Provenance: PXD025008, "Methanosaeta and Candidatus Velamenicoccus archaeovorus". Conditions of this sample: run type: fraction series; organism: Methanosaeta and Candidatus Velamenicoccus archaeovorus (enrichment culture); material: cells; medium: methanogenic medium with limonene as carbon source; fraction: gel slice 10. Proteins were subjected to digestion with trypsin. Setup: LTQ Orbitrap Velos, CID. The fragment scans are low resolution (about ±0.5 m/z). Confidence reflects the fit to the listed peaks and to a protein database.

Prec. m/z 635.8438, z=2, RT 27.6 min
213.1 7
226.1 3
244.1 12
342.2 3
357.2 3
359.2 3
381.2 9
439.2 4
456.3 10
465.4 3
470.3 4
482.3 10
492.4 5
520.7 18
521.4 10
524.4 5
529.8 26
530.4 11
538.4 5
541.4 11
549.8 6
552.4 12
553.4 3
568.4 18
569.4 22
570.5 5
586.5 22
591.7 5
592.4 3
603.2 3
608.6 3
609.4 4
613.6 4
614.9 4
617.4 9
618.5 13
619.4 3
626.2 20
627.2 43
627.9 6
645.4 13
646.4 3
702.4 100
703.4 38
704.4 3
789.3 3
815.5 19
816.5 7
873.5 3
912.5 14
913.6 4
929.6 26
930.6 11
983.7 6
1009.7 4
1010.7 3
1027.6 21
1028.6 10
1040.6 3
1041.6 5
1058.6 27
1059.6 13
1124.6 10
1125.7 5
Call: VLENIGYTHPK
ID confidence: 99%
Could also be: -
Calculated mass: 1269.6717 Da
Error: +1.0 ppm
Explained intensity: 76%
Backbone bonds with an ion: 10 of 10
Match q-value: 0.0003
Stretches of unproven order: none
Fragment assignments: [(213.1, "b2"), (226.1, "y2-18"), (244.1, "y2"), (342.2, "b3"), (381.2, "y3"), (439.2, "b4-17"), (456.3, "b4"), (482.3, "y4"), (529.8, "y9^2"), (541.4, "a5"), (552.4, "b5-17"), (553.4, "b5-17 13C"), (569.4, "b5"), (570.5, "b5 13C"), (586.5, "y10^2"), (609.4, "b6-17"), (627.2, "precursor-18^2"), (645.4, "y5"), (646.4, "y5 13C"), (702.4, "y6"), (703.4, "y6 13C"), (789.3, "b7"), (815.5, "y7"), (816.5, "y7 13C"), (873.5, "b8-17"), (912.5, "y8-17"), (913.6, "y8-17 13C"), (929.6, "y8"), (930.6, "y8 13C"), (1009.7, "b9-18"), (1027.6, "b9"), (1028.6, "b9 13C"), (1040.6, "y9-18"), (1041.6, "y9-17"), (1058.6, "y9"), (1059.6, "y9 13C"), (1124.6, "b10"), (1125.7, "b10 13C")]